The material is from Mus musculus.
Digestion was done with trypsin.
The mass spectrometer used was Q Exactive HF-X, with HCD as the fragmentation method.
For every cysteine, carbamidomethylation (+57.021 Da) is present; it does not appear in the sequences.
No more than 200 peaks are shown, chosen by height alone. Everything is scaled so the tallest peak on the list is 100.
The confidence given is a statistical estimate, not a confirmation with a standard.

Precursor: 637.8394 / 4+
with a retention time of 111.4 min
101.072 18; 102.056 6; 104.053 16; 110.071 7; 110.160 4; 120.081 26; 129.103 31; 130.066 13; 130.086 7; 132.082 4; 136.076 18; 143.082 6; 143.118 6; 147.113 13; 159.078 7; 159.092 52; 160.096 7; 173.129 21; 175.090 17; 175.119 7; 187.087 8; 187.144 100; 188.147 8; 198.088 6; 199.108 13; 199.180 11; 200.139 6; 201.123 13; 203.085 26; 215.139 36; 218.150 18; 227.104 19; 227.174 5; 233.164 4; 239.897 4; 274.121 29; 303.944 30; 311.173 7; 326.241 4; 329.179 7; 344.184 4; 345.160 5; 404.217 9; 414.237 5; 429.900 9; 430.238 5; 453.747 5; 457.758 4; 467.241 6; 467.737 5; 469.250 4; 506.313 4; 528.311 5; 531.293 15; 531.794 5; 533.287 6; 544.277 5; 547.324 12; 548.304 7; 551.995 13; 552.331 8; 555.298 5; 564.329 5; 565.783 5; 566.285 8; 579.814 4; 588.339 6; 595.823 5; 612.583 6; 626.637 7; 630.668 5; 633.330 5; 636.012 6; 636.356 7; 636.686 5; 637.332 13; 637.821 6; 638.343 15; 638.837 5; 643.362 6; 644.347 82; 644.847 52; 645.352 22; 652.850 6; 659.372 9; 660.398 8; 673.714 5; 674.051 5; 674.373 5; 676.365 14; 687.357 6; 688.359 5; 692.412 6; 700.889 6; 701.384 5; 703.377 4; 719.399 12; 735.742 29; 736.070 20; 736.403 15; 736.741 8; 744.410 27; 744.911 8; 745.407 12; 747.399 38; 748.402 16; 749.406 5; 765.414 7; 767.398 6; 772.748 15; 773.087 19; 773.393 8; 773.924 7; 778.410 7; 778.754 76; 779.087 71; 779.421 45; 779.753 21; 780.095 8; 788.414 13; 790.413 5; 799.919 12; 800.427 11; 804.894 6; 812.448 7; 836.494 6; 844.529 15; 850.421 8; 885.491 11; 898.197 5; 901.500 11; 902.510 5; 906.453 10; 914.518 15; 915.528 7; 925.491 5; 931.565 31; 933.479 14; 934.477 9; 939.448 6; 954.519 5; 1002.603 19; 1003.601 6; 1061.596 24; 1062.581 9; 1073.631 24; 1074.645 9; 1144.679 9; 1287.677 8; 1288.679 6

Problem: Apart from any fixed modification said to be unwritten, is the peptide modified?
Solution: None to report.

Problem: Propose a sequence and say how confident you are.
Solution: MRFIQAWQSLPEFGITHFIAR
Conf.: 99%

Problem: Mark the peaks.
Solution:
101.072	imm Q
102.056	imm E
104.053	imm M
110.071	imm H
120.081	imm F
159.092	imm W
160.096	imm W isotope
175.119	y1
429.900	y11+++
430.238	y11+++ isotope
457.758	y8++
467.241	b7++
506.313	y4
531.293	y9++
531.794	y9++ isotope
544.277	internal PEFGI
548.304	b4
565.783	b9-H2O++
566.285	b9-NH3++
595.823	y10++
633.330	prec-H2O++++
643.362	y5
644.347	y11++
644.847	y11++ isotope
645.352	y11++ 2nd isotope
676.365	b5
700.889	y12++
701.384	y12++ isotope
719.399	a6
744.410	y6
745.407	y6 isotope
747.399	b6
748.402	b6 isotope
749.406	b6 2nd isotope
799.919	y14-NH3++
800.427	y14-NH3++ isotope
914.518	y8
915.528	y8 isotope
933.479	b7
934.477	b7 isotope
1061.596	y9
1287.677	y11
1288.679	y11 isotope

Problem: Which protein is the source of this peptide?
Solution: Fermitin family homolog 2 (Fermt2, Q8CIB5), residues 556 to 576.

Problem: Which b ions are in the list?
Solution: b4, b5, b6 and b7.

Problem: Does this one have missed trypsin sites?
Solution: 1: after R2.